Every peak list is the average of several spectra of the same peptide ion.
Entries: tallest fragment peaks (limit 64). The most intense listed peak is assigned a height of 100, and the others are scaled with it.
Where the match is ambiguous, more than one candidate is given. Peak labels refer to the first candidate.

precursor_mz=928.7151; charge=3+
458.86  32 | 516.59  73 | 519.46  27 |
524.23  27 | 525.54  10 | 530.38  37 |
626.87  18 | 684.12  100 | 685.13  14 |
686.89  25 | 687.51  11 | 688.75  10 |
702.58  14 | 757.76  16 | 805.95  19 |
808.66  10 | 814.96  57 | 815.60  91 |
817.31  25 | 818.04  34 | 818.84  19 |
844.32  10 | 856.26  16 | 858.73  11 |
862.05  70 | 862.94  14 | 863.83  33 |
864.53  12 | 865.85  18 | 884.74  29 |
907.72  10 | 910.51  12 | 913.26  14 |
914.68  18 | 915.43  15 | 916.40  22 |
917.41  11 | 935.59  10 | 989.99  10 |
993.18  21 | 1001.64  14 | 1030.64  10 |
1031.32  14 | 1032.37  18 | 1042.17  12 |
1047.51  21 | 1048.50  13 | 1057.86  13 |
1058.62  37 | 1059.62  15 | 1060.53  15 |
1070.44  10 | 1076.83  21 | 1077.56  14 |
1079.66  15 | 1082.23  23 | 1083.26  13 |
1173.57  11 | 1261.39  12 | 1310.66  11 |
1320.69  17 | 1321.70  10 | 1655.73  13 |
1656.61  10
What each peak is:
702.58,y6
817.31,y7 +D
524.23,b4
916.40,b8
458.86,b8^2+
1031.32,b9 +D
516.59,b9^2+
684.12,b12^2+ +GYD
757.76,b13^2+ +F
814.96,b14^2+ +D
1042.17,b18^2+
915.43,y8-NH3
1001.64,y9-H3PO4
1058.62,y10-H3PO4
1173.57,y11-H3PO4
1320.69,y12-H3PO4
1655.73,y15-H3PO4
1070.44,b10-H2O
805.95,b14-H2O^2+
993.18,b18-H3PO4^2+
917.41,b8 isotope
1059.62,y10-H3PO4 isotope
1321.70,y12-H3PO4 isotope
1656.61,y15-H3PO4 isotope
Candidate sequences: {"(+28.03)-HRSN(+0.98)GYGDDGYDFDGS(+79.97)DDEIATLK(+28.03)": 0.90}
Molecular formula: C115H167N30O49P
Explained intensity: 43%
Bonds covered: 8 of 23

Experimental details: Source organism: Arabidopsis thaliana. Fragmented using CID. Fragment masses are of low resolution, good to about 0.5 m/z.